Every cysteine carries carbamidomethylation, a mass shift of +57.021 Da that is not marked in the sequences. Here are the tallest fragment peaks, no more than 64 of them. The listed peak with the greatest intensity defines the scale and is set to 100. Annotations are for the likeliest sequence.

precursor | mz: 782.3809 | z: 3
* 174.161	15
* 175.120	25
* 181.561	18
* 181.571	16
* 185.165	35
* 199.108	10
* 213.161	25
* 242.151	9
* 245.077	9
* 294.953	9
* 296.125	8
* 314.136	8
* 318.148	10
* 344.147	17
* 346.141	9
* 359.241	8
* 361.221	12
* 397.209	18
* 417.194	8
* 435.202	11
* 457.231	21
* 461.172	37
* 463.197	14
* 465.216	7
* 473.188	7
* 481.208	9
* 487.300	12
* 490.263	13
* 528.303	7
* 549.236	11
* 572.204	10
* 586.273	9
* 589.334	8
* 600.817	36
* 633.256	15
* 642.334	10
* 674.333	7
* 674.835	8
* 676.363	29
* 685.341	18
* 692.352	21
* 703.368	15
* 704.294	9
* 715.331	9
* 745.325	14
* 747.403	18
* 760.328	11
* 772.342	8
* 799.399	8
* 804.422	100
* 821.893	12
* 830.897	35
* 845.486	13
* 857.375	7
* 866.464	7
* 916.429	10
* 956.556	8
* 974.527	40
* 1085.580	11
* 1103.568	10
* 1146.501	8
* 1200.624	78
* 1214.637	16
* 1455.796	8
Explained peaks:
175.120,y1
185.165,a2
213.161,b2
245.077,int(ED)
296.125,int(EPS-H2O)
314.136,int(EPS)
344.147,int(VED)
361.221,y3
397.209,int(PEK[+42.0106])
457.231,b4
461.172,int(PSEM[+15.9949])
473.188,int(EDVE)
490.263,y4
589.334,y5
600.817,y11²⁺
642.334,y12-CH4SO²⁺
674.333,y12²⁺
674.835,y12²⁺ M+1
676.363,y6
685.341,b6
747.403,y7
804.422,y8
821.893,y15-H2O²⁺
830.897,y15²⁺
974.527,y9
1103.568,y10
1200.624,y11
Candidate: LVEDVEPSEM[+15.9949]PEK[+42.0106]GASVESVR (0.99)
PTMs: oxidation on M10 and acetylation on K13
Calculated monoisotopic mass: 2344.1104 Da
Mass error: +4.5 ppm
Explained intensity: 62%
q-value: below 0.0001
Protein's organism: Saccharomyces cerevisiae
Order not fixed by the main ion series: L1-V2, E3-D4, V5-E6, P7-E9, S19-V20

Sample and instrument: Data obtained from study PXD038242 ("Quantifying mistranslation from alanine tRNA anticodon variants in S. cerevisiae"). Biological source: Saccharomyces cerevisiae. The sample: material: cells; medium: medium lacking leucine and uracil. Cleavage enzyme: trypsin. Measured on Orbitrap Eclipse (HCD).